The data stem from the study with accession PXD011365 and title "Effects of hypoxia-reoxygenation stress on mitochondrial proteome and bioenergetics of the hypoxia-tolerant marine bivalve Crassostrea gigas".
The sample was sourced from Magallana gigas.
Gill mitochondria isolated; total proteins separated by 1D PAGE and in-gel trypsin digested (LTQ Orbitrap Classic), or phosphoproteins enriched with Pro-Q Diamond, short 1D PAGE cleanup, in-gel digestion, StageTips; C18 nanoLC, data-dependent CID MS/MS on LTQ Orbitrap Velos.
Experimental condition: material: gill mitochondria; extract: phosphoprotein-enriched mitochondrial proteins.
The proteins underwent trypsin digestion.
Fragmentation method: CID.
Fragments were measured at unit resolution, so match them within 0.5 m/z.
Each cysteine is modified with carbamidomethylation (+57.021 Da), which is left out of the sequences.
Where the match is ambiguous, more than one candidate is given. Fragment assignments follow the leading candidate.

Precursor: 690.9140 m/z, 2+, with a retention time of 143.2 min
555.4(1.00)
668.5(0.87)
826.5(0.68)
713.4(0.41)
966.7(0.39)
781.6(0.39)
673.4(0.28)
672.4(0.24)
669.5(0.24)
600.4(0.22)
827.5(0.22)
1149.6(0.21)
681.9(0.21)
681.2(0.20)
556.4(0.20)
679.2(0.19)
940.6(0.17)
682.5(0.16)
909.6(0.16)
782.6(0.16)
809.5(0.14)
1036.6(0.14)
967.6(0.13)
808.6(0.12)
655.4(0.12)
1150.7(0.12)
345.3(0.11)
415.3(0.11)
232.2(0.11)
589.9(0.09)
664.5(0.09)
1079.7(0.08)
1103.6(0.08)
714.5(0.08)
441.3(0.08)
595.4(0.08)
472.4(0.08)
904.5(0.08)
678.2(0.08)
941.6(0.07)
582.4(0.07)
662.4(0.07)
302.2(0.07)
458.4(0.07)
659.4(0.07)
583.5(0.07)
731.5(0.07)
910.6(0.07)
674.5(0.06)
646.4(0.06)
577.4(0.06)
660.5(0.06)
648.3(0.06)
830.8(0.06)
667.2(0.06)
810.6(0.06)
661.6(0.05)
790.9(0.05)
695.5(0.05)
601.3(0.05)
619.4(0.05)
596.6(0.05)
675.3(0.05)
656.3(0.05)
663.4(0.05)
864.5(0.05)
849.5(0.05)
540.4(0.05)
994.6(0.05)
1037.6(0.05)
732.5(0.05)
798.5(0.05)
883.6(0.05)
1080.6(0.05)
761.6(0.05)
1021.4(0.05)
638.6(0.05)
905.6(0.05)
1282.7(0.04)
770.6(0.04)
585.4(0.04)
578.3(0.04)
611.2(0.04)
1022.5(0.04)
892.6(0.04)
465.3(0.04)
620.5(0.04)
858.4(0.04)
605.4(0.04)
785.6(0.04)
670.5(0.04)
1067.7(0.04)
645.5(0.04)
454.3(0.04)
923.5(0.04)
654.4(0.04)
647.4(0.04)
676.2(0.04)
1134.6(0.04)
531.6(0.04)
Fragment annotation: 232.2 is y2+ +GR; 345.3 is y3+ +I; 458.4 is y4+ +I; 555.4 is y5+ +P; 668.5 is y6+ +L; 781.6 is y7+ +I; 909.6 is y8+ +Q; 966.7 is y9+ +G; 1079.7 is y10+ +L; 589.9 is y11++ +V; 302.2 is b3+ +SDV; 415.3 is b4+ +L; 472.4 is b5+ +G; 600.4 is b6+ +Q; 713.4 is b7+ +I; 826.5 is b8+ +L; 1036.6 is b10+ +PI; 1149.6 is b11+ +I; 892.6 is y8-NH3+; 454.3 is b5-H2O+; 582.4 is b6-H2O+; 808.6 is b8-H2O+; 809.5 is b8-NH3+; 798.5 is a8+; 681.9 is parent-H2O++; 556.4 is y5+ M+1; 601.3 is b6+ M+1; 669.5 is y6+ M+1; 714.5 is b7+ M+1; 782.6 is y7+ M+1; 810.6 is b8-NH3+ M+1; 827.5 is b8+ M+1; 910.6 is y8+ M+1; 967.6 is y9+ M+1; 1037.6 is b10+ M+1; 1080.6 is y10+ M+1; 1150.7 is b11+ M+1
Peptide call: SDVLGQILPIIGR
Probability correct: 0.99
Molecular formula: C62H109N17O18
Calculated monoisotopic mass: 1379.8136 Da
Mass error: -0.1 ppm
Intensity explained: 63%
Backbone bonds with an ion: 10 of 12
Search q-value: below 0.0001
Protein match: LNS2/PITP domain-containing protein (A0A8W8NQ96)
Species: Magallana gigas
Neutral mass: 1379.813 Da
Order not shown by the fragments: S1-D2, G12-R13